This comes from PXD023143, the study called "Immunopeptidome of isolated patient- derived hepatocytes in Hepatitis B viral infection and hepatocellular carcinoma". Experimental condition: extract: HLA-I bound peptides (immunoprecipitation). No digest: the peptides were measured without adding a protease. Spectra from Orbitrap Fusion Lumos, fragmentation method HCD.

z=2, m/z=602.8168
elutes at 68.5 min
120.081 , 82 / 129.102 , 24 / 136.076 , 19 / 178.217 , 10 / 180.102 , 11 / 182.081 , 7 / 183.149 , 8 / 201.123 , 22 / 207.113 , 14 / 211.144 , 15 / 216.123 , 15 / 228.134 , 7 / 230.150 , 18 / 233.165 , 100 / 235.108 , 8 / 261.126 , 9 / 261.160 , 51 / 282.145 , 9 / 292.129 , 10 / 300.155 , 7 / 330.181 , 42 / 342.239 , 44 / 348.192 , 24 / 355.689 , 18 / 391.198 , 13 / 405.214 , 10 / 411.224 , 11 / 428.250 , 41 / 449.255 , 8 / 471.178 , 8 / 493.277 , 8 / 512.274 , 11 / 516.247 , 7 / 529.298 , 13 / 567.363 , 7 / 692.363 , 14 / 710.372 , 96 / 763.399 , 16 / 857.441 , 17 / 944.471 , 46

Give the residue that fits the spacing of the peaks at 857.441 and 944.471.
The peaks are 87.030 apart, matching serine (S) with residue mass 87.032.

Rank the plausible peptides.
FLSFPTTKTY (99%)

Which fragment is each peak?
ion	m/z
Imm-F	120.081
Imm-Y	136.076
y1	182.081
int(LS)	201.123
int(SF-CO)	207.113
int(TK)	230.150
a2	233.165
int(SF)	235.108
b2	261.160
int(PTT-H2O)	282.145
int(PTT)	300.155
b3-H2O	330.181
b3	348.192
y6++	355.689
y3	411.224
int(PTTK)	428.250
y4	512.274
int(PTTKT)	529.298
y6-H2O	692.363
y6	710.372
y7	857.441
y8	944.471

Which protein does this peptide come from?
Hemoglobin subunit alpha (HBA1, P69905), residues 34 to 43; the same sequence is also encoded elsewhere (other genes: 1).

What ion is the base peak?
m/z 233.165: a2, the first 2 residues (FL), charge 1+, minus CO.